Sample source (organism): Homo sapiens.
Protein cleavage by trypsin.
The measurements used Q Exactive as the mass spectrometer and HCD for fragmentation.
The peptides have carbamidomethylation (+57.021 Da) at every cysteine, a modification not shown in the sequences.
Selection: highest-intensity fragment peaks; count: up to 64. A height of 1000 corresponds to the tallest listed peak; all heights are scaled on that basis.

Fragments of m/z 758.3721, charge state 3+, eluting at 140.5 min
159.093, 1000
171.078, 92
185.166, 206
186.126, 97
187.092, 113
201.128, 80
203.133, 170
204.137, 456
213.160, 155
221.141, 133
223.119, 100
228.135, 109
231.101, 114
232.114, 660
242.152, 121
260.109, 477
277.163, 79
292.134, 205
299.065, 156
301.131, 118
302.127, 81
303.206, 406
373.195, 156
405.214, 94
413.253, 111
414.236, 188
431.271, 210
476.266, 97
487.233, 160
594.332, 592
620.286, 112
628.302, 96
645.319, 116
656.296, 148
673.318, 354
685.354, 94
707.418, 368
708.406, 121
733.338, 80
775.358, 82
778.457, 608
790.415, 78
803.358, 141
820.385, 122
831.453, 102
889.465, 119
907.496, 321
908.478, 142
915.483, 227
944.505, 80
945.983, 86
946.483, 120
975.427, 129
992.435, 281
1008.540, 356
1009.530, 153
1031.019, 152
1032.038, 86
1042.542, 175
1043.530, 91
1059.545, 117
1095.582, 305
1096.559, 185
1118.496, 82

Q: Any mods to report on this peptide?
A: No, none.

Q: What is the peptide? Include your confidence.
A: CVLNWFGDWSTEALYQVGK, probability 99%

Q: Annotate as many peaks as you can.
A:
204.137: y2
303.206: y3
431.271: y4
594.332: y5
707.418: y6
778.457: y7
907.496: y8
1008.540: y9
1095.582: y10
260.109: b2
373.195: b3
487.233: b4
673.318: b5
820.385: b6
992.435: b8
186.126: y2-H2O
413.253: y4-H2O
414.236: y4-NH3
656.296: b5-NH3
803.358: b6-NH3
975.427: b8-NH3
232.114: a2
185.166: int VL-CO
213.160: int VL
228.135: int LN
231.101: int TE
292.134: int YQ
301.131: int NW
159.093: immonium W

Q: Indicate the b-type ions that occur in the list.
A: b2, b3, b4, b5, b6 and b8.

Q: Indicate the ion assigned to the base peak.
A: mz=159.093; ion=immonium W; description=the immonium ion of tryptophan